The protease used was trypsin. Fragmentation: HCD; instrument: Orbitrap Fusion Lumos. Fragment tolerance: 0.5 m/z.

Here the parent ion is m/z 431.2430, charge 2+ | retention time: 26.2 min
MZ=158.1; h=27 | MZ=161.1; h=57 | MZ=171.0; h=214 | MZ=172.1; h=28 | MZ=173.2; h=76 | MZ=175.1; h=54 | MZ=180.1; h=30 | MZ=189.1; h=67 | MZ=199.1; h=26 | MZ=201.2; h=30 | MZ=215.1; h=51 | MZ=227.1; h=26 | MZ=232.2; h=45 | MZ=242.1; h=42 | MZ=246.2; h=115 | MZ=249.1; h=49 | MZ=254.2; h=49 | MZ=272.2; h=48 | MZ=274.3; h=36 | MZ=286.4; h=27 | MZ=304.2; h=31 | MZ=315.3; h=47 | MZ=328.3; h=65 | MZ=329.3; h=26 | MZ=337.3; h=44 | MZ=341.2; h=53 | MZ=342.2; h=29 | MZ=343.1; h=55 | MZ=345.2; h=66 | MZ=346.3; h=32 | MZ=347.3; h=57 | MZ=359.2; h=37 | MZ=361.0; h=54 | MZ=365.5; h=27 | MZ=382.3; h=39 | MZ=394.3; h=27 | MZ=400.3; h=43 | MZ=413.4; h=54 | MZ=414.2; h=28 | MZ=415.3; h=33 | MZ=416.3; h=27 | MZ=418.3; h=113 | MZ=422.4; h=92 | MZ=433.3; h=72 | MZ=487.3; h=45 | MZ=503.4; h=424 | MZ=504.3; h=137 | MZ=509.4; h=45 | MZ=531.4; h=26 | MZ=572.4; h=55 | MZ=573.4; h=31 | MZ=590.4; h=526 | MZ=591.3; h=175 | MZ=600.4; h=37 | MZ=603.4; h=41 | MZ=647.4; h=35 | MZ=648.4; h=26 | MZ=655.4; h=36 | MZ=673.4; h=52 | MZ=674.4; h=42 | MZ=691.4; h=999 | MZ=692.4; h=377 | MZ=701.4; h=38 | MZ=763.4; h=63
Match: GITSASLGR - 99%
PTMs: none
Elemental formula: C35H64N12O13
Bond coverage: 6 of 8
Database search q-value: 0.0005
Marked peaks:
ion	m/z
y1	175.1
y2	232.2
y3	345.2
y5	503.4
y6	590.4
y7	691.4
b2	171.0
b3	272.2
b4	359.2
y2-NH3	215.1
y4-NH3	415.3
y6-H2O	572.4
y7-H2O	673.4
b3-H2O	254.2
b4-H2O	341.2
p-H2O(2+)	422.4
y5 13C	504.3
y6 13C	591.3
y7 13C	692.4